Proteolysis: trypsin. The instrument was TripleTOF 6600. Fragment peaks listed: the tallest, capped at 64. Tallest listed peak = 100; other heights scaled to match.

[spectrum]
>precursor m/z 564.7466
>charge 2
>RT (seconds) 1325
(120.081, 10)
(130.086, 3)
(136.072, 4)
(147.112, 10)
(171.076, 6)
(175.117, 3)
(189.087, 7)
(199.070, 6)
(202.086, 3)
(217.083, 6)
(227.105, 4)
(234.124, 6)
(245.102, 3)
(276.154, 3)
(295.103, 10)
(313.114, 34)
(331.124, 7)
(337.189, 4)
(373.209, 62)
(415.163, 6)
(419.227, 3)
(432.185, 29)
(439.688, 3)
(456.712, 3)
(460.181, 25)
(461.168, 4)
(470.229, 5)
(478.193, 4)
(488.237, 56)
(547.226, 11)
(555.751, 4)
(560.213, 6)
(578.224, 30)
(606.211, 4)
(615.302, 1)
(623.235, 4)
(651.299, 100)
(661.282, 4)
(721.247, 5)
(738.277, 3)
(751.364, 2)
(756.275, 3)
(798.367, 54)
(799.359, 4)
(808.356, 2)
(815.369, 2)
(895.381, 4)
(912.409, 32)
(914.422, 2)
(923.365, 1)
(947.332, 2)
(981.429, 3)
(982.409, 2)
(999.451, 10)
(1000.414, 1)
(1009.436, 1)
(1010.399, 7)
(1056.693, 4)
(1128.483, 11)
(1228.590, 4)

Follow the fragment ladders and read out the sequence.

Taking the precursor at m/z 564.7466 with its charge of 2+, we get a neutral mass of 1127.479 Da.

With water plus a proton (19.018) as the starting point, the y ladder from the C-terminus reads:
y1 147.112: +128.094 = K
y2 276.154: +129.042 = E
y3 373.209: +97.055 = P
y4 488.237: +115.028 = D
y5 651.299: +163.062 = Y
y6 798.367: +147.068 = F
y7 912.409: +114.042 = N
y8 999.451: +87.042 = S
Gap between the last y ion and the whole peptide (MH+): 129.03 = E

With a proton (1.007) as the starting point, the b ladder from the N-terminus reads:
b2 217.083: +216.076 = a gap, perhaps D + T, or E + S
b3 331.124: +114.041 = N
b4 478.193: +147.069 = F
b6 756.275: +278.082 = a gap, perhaps D + Y, or M + M(+15.99)
Mass difference, last b ion to MH+ minus H2O: 354.20 = an unread stretch

It matches ESNFYDPEK, which is 1127.477 Da by calculation.

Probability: 99%
Peak labels:
147.11  y1
276.15  y2
373.21  y3
488.24  y4
651.30  y5
798.37  y6
912.41  y7
456.71  y7(2+)
999.45  y8
217.08  b2
331.12  b3
478.19  b4
756.28  b6
130.09  y1-NH3
470.23  y4-H2O
895.38  y7-NH3
981.43  y8-H2O
982.41  y8-NH3
199.07  b2-H2O
313.11  b3-H2O
460.18  b4-H2O
461.17  b4-NH3
623.24  b5-H2O
738.28  b6-H2O
189.09  a2
555.75  p-H2O(2+)
1128.48  p
227.11  int(PE)
120.08  imm. F